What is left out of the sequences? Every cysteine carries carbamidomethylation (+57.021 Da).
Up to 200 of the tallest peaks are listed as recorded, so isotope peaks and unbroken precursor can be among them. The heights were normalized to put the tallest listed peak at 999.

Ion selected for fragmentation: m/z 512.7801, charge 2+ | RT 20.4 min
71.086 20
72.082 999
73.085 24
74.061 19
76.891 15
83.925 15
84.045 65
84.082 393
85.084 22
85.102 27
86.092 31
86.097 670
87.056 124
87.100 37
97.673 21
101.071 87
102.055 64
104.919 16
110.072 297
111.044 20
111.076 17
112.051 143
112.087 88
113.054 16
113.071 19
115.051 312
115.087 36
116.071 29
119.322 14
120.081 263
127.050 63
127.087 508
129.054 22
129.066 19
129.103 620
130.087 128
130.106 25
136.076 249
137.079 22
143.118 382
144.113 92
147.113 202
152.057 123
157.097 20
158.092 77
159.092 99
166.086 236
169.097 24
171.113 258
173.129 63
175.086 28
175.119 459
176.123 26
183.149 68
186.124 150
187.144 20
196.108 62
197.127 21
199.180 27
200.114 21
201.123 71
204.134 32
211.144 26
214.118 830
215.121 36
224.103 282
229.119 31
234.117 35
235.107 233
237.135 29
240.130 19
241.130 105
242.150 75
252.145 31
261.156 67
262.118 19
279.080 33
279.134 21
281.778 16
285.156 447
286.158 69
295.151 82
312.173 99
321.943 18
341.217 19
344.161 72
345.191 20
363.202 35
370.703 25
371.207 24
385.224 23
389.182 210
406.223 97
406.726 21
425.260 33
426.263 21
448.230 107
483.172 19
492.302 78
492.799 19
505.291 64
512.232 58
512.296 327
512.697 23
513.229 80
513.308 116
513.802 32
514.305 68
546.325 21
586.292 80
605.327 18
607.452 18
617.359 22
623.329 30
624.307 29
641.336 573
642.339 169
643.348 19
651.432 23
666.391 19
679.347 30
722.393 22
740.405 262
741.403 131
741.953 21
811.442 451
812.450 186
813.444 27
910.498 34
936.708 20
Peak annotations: y1 175.12 | y2 312.17 | y3 425.26 | y5 641.34 | y6 740.41 | y6^2 370.70 | y7 811.44 | y7^2 406.22 | b1 115.05 | b2 214.12 | b3 285.16 | y1-NH3 158.09 | y2-NH3 295.15 | y5-H2O 623.33 | y5-NH3 624.31 | y6-H2O 722.39 | b2-H2O 196.11 | a1 87.06 | a2 186.12 | internal-VA-CO 143.12 | internal-VA 171.11 | internal-SI-CO 173.13 | internal-SI 201.12 | internal-VE 229.12 | Imm-V 72.08 | Imm-E-H2O 84.05 | Imm-L/I 86.10 | Imm-E 102.06 | Imm-H 110.07 | Imm-R-NH3 112.09 | Imm-V iso1 73.09 | Imm-L/I iso1 87.10 | Imm-H iso1 111.08 | y1 iso1 176.12 | b2 iso1 215.12 | b3 iso1 286.16 | y6^2 iso1 371.21 | y7^2 iso1 406.73 | y5 iso1 642.34 | y5 iso2 643.35 | y6 iso1 741.40 | y7 iso1 812.45
Putative IDs:
1. (carb)-AVAVESIHR 0.99
Chemical formula: C43H73N15O14; Theoretical neutral mass: 1023.5461 Da; Bond coverage: 7 of 8; Species: Homo sapiens

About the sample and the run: Species: Homo sapiens. Conditions of this sample: material: lung tissue; clinical group: lung squamous cell carcinoma tumor; method: label-free LC-MS/MS, Q Exactive, basic reversed-phase fractionation; fraction: bRPLC fraction 04. Cleaved with trypsin. Fragmentation = HCD.